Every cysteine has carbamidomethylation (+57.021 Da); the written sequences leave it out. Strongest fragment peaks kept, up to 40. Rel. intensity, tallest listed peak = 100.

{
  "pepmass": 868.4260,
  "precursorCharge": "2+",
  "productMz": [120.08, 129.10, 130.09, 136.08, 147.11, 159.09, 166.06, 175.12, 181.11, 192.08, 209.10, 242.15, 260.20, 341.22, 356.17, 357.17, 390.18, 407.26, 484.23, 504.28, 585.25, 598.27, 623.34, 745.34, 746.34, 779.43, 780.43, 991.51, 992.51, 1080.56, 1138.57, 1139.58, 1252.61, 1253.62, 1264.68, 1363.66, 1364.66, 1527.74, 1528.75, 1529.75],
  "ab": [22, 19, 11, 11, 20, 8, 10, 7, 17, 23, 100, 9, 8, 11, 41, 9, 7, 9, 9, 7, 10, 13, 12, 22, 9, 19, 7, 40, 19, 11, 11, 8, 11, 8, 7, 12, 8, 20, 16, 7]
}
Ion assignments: none made
Likeliest peptide: no confident match

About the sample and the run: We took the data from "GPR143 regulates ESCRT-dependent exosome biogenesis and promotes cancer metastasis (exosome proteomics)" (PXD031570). Taxon: Homo sapiens. Recorded for this sample: strain: MCF7; material: exosomes. Note that the instrument was Q Exactive. The fragment scans are low resolution (about ±0.5 m/z).